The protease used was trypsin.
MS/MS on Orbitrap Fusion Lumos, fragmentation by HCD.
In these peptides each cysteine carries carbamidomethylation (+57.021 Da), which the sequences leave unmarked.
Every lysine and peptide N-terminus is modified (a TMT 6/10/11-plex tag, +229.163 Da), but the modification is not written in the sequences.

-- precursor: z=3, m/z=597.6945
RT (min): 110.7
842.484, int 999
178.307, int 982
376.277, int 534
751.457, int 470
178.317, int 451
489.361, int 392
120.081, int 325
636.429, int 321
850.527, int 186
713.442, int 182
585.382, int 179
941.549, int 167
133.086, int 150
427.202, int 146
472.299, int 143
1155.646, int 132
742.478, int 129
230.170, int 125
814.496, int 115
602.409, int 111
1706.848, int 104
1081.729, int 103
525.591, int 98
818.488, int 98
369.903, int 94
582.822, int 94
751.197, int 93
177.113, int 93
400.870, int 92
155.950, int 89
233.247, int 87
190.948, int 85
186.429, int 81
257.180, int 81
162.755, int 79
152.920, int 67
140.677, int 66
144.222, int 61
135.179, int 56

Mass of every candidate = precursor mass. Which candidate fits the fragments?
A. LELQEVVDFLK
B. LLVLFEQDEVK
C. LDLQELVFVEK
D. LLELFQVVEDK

A - LELQEVVDFLK. Matched ions (b and y): 11 for A, 1 for B, 4 for C and 3 for D.

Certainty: 99%
Fragment annotation: {"120.081": "immonium F", "230.170": "whole tag", "376.277": "y1", "472.299": "b2", "489.361": "y2", "585.382": "b3", "636.429": "y3", "713.442": "b4", "751.457": "y4", "842.484": "b5", "850.527": "y5", "941.549": "b6", "1155.646": "b8"}